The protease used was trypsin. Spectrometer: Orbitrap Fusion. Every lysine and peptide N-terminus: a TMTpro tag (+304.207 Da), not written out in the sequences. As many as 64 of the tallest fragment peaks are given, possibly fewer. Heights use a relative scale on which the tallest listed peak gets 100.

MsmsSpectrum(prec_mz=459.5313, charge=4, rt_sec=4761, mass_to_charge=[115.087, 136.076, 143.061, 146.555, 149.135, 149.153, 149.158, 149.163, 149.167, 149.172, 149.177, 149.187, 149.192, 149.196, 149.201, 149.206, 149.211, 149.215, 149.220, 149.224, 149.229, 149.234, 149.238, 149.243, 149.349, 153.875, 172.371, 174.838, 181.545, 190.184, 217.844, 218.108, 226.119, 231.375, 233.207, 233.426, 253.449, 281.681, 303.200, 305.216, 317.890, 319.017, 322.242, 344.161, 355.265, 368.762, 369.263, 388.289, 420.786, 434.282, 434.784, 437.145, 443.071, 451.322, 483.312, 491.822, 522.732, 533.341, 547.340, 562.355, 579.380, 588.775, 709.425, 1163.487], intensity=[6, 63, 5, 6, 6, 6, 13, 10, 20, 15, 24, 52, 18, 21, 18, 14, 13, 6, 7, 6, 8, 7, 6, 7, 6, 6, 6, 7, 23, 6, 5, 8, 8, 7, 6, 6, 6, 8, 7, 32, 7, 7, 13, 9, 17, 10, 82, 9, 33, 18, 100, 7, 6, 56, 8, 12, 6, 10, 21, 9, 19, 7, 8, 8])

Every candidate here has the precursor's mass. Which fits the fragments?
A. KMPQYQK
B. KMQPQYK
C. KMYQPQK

Answer: A

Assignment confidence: firm, 99%
Fragment assignments: 136.08: imm Y | 281.68: y2-NH3 2+ | 305.22: cleaved tag | 369.26: b1 2+ | 434.78: b2 2+ | 451.32: y1 | 483.31: b3 2+ | 547.34: b4 2+ | 562.36: y2-NH3 | 579.38: y2